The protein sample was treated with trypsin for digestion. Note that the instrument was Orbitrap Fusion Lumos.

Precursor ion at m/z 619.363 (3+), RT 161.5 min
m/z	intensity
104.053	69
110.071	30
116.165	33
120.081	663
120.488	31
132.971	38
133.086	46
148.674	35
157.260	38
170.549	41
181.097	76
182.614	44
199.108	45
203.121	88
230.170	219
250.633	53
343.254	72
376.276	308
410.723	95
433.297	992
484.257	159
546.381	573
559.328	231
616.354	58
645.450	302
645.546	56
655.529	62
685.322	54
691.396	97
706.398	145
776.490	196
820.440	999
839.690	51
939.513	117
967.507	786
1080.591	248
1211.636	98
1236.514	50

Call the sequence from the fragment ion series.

Since the precursor at m/z 619.363 has charge 3+, its neutral mass is 1855.067 Da.

y-ion series, C-terminus onward, starting at 19.018 (water plus a proton):
y1 376.276: +357.258 = K(+229.16)
y2 433.297: +57.021 = G
y3 546.381: +113.084 = L/I
y4 645.450: +99.069 = V
y5 776.490: +131.040 = M
MH+ - last y ion: 1079.58 = a gap of unknown composition

b ladder from the N-terminus, baseline proton = 1.007:
b1 343.254: +342.247 = L/I with the terminal +229.16
b3 559.328: +216.074 = a gap that could be D + T, or E + S
b4 706.398: +147.070 = F
b5 820.440: +114.042 = N
b6 967.507: +147.067 = F
b7 1080.591: +113.084 = L/I
b8 1211.636: +131.045 = M

What the steps support is [TMT6plex]-L[216.074 Da]FNFLMVLGK[TMT6plex]; they leave the rest open. I and L are not distinguished.

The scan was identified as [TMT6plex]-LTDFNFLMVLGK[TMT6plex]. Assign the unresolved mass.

Gap 216.074 -> TD (216.075)
The whole peptide comes to 1855.068 Da, against 1855.067 measured.

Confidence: very high
Fragment matches:
104.053,M immonium
120.081,F immonium
230.170,cleaved tag
343.254,b(1)
376.276,y(1)
433.297,y(2)
546.381,y(3)
559.328,b(3)
645.450,y(4)
706.398,b(4)
776.490,y(5)
820.440,b(5)
939.513,a(6)
967.507,b(6)
1080.591,b(7)
1211.636,b(8)